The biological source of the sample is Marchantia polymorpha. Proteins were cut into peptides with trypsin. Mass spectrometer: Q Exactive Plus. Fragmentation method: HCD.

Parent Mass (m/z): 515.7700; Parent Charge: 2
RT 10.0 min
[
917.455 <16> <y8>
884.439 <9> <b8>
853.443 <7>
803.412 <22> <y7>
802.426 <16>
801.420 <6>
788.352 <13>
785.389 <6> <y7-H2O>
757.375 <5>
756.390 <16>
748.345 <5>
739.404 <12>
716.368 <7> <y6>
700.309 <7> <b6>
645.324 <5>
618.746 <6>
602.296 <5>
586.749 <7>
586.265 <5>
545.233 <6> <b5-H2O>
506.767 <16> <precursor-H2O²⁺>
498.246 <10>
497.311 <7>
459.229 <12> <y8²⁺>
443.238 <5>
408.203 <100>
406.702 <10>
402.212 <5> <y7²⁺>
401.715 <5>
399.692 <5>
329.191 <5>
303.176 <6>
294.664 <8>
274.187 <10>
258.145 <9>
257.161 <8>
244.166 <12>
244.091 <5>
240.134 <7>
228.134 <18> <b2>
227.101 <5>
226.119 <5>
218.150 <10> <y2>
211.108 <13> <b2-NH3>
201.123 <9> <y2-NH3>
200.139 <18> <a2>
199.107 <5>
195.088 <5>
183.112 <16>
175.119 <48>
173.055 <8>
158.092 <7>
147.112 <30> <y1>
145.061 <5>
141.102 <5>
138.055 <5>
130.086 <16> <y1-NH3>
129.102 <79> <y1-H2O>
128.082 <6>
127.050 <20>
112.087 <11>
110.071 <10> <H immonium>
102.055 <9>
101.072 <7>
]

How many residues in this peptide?
Residue count: 9.

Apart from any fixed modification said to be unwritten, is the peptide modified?
Yes. Reportable: oxidation on M5.

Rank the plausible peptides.
INSTM[Oxidation]HIAK - very high, 99%